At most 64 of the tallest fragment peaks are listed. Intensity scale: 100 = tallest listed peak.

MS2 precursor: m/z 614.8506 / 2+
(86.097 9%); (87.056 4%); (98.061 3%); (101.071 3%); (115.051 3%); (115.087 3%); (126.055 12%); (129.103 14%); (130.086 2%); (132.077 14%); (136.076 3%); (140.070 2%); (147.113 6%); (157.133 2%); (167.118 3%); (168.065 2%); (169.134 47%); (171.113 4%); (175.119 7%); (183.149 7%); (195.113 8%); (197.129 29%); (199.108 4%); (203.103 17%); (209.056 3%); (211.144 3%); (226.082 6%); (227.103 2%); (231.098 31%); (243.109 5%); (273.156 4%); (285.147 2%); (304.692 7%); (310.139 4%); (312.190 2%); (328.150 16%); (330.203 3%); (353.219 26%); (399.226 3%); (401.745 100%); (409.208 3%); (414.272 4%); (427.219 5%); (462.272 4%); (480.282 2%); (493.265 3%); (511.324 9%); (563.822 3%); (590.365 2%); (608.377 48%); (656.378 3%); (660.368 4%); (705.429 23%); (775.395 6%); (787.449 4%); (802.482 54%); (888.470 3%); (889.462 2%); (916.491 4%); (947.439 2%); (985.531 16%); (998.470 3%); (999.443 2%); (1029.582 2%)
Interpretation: TEPVPPPPPAVK
P(correct): 0.99
Theoretical neutral mass: 1227.6863 Da
Matched intensity: 74%
From protein: Lipoprotein (MXAN_5739, Q1D0E7)
Location: 35-46
Protein's organism: Myxococcus xanthus
Precursor neutral mass: 1227.687 Da
Residues whose order the peaks leave open: T1-E2, P9-V11
Fragment assignments: 401.75 -> y8^2 | 802.48 -> y8 | 608.38 -> y6 | 169.13 -> internal PV-CO | 231.10 -> b2 | 197.13 -> internal PV | 353.22 -> y7^2 | 705.43 -> y7 | 203.10 -> a2 | 328.15 -> b3 | 129.10 -> y1-H2O | 511.32 -> y5 | 195.11 -> internal PP | 304.69 -> y6^2 | 147.11 -> y1 | 427.22 -> b4 | 414.27 -> y4 | 462.27 -> internal PPPAV | 199.11 -> internal EP-CO | 310.14 -> b3-H2O | 171.11 -> internal AV | 399.23 -> a4 | 167.12 -> internal PP-CO | 409.21 -> b4-H2O | 227.10 -> internal EP | 130.09 -> y1-NH3

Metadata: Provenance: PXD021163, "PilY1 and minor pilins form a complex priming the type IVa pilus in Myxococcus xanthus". The sample was sourced from Myxococcus xanthus DK 1622. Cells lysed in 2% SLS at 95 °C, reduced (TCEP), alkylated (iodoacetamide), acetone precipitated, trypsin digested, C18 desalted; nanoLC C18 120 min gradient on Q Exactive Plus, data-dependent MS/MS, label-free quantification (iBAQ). Sample details: strain: DK1622 derivative. Proteolysis: trypsin.